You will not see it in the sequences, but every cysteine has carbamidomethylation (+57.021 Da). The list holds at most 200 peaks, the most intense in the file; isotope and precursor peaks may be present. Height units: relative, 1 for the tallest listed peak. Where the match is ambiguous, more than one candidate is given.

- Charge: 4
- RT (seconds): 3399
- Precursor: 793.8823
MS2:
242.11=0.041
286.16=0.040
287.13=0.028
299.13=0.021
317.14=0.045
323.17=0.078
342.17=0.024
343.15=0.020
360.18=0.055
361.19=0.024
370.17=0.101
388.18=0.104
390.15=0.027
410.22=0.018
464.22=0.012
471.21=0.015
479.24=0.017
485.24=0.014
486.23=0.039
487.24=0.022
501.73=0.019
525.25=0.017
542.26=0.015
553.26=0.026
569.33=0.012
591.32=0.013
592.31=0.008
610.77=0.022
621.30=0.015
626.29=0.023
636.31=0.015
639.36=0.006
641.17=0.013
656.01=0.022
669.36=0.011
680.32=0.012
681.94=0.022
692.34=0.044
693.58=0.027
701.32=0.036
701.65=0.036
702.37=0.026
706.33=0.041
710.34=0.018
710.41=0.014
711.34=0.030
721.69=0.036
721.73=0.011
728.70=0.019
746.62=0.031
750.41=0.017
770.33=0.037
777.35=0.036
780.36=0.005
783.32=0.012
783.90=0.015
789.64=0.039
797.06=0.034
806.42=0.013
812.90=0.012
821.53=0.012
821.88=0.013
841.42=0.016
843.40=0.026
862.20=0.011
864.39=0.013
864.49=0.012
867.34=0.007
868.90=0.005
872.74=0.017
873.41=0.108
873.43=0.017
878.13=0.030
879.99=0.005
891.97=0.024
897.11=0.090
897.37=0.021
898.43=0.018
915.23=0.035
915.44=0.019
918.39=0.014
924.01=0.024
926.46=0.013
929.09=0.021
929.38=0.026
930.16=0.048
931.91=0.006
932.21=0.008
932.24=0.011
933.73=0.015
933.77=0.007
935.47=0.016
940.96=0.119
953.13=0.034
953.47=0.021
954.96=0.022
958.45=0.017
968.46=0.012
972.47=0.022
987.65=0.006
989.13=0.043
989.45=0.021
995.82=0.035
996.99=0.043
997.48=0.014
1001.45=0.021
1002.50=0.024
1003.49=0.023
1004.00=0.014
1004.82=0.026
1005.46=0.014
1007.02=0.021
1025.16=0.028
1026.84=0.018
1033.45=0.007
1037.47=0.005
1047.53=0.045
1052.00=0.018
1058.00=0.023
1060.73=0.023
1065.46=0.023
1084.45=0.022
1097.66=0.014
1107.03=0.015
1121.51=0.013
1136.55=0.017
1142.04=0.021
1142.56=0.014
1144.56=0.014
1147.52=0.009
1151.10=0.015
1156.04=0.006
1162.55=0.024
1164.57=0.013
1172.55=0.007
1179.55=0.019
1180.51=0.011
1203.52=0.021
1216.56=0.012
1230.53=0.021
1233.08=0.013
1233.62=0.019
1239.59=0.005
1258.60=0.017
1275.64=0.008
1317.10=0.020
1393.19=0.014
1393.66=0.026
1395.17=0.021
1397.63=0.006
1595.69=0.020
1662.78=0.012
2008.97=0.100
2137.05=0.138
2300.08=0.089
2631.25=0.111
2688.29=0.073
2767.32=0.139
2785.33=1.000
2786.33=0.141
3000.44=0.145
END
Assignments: 591.32 -> y5 | 706.33 -> y6 | 410.22 -> y7++ | 1047.53 -> y9 | 1162.55 -> y10 | 1275.64 -> y11 | 702.37 -> y12++ | 783.90 -> y13++ | 841.42 -> y14++ | 940.96 -> y16++ | 2008.97 -> y17 | 2137.05 -> y18 | 2300.08 -> y19 | 2631.25 -> y22 | 2688.29 -> y23 | 2785.33 -> y24 | 1393.19 -> y24++ | 3000.44 -> y27 | 317.14 -> b4 | 388.18 -> b5 | 485.24 -> b6 | 542.26 -> b7 | 710.34 -> b9 | 873.41 -> b10 | 1144.56 -> y10-H2O | 1258.60 -> y11-NH3 | 1142.04 -> y19-NH3++ | 2767.32 -> y24-H2O | 242.11 -> b3-H2O | 299.13 -> b4-H2O | 370.17 -> b5-H2O | 621.30 -> b8-H2O | 692.34 -> b9-H2O | 1147.52 -> b12-NH3 | 996.99 -> b19-H2O++ | 360.18 -> a5 | 789.64 -> precursor-NH3++++ | 323.17 -> internal APGP | 486.23 -> internal PGPAY | 361.19 -> a5 13C | 592.31 -> y5 13C | 997.48 -> b19-H2O++ 13C | 2786.33 -> y24 13C
Proposed peptides:
- TASGAPGPAYYQQQADYKIDVELDDKNSK, probability 0.99
Matched intensity: 58%; Backbone bonds with an ion: 19 of 28; From protein: Peptidase M1 membrane alanine aminopeptidase domain-containing protein (SAMN05444388_101130, A0A1M5FVS1); Observed mass: 3171.500 Da; Order not fixed by the main ion series: T1-A2, S3-G4, P8-A9, Q14-A15, V21-E22, D25-K29

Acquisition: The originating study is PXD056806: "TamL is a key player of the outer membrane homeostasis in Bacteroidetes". Species: Flavobacterium johnsoniae. Peptides were generated by digestion with trypsin. Instrument of acquisition: timsTOF Pro.